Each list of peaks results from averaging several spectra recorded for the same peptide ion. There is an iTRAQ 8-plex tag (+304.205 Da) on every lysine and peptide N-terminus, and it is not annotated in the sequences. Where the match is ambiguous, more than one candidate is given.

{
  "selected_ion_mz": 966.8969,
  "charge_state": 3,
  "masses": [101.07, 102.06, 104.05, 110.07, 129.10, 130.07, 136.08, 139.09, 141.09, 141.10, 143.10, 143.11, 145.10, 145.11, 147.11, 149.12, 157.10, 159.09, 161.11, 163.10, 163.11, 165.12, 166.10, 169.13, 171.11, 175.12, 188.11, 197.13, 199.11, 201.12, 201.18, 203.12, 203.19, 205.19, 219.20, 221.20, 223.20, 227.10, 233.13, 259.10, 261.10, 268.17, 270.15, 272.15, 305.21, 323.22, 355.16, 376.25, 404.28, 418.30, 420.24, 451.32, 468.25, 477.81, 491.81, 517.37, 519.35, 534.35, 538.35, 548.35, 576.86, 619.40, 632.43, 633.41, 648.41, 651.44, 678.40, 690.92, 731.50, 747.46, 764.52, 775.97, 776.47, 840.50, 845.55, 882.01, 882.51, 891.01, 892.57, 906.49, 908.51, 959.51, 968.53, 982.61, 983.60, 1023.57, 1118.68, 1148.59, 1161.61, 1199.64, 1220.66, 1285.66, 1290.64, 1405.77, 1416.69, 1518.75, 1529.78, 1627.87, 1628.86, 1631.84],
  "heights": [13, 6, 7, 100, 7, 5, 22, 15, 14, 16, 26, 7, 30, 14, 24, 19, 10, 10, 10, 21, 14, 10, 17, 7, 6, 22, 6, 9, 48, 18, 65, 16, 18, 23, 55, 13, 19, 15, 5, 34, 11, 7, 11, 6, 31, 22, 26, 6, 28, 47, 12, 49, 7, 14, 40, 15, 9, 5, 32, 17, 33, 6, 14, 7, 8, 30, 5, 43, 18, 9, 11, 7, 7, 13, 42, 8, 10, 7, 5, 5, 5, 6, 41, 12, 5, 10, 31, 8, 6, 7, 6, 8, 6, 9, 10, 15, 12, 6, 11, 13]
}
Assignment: LTLVNHLGIDLGETPEQILSK
Posterior probability: 99%
Molecular formula: C116[13C]14H220N32[15N]2O39
Calculated monoisotopic mass: 2897.6687 Da
Matched intensity: 41%
Bonds covered: 19 of 20
Species: Escherichia coli
Order taken from the database: P15-E16
Fragment annotation:
y(1): 451.32
y(2): 538.35
y(3): 651.44
y(4): 764.52
y(5): 892.57
y(7): 1118.68
y(10): 1405.77
b(1): 418.30
b(2): 519.35
b(3): 632.43
b(4): 731.50
b(5): 845.55
b(6): 982.61
b(6)^2: 491.81
b(7)^2: 548.35
b(8)^2: 576.86
b(9)^2: 633.41
b(10)^2: 690.92
b(11)^2: 747.46
b(12)^2: 775.97
b(13)^2: 840.50
b(14)^2: 891.01
b(14)-18^2: 882.01
b(14)-17^2: 882.51
internal PEQ: 355.16
internal PEQI: 468.25
immonium Q: 101.07
immonium E: 102.06
immonium H: 110.07
tag ion: 305.21
b(12)^2+i: 776.47
b(6)+i: 983.60

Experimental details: The sample analysed here came from Escherichia coli. Note that fragmentation was by HCD.